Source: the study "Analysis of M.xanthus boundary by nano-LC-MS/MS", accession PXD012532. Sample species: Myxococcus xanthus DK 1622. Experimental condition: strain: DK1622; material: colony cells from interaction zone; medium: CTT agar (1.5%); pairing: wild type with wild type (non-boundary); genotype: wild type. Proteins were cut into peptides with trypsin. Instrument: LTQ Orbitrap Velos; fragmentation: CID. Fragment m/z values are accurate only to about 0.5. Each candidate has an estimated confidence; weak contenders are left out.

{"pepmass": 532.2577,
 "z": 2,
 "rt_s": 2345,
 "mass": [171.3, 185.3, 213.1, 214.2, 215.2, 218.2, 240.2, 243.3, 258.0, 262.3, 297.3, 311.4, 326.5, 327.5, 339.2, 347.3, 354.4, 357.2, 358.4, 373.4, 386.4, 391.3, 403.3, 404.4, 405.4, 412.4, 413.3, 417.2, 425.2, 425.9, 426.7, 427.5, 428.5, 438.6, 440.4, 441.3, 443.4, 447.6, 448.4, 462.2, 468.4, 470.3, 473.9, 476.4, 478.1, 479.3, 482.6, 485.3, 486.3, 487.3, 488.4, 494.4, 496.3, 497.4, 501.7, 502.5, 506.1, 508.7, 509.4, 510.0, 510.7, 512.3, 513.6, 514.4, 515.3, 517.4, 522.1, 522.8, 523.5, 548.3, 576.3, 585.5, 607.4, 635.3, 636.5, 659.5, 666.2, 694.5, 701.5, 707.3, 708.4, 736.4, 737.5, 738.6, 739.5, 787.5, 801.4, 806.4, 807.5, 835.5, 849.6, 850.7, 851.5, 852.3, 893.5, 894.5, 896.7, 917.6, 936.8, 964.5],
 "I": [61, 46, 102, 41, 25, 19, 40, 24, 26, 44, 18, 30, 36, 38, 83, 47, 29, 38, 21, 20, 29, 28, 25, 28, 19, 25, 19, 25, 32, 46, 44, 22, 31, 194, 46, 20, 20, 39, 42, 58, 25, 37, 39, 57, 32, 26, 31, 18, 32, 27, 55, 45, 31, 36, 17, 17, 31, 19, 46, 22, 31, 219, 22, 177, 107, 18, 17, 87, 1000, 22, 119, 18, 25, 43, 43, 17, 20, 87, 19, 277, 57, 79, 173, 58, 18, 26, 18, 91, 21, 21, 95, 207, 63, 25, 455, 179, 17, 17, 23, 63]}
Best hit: VASVMNAEDK
Assignment confidence: very strong
Also possible: none
Elemental formula: C43H74N12O17S
Mass error: -0.7 ppm
Explained intensity: 43%
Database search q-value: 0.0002
Protein's organism: Myxococcus xanthus
Observed mass: 1062.501 Da
Order not shown by the fragments: D9-K10
Fragment annotation: 262.3 y2; 391.3 y3; 462.2 y4; 576.3 y5; 707.3 y6; 806.4 y7; 893.5 y8; 964.5 y9; 171.3 b2; 357.2 b4; 488.4 b5; 240.2 b3-H2O; 339.2 b4-H2O; 470.3 b5-H2O; 523.5 p-H2O 2+; 708.4 y6 isotope; 807.5 y7 isotope; 894.5 y8 isotope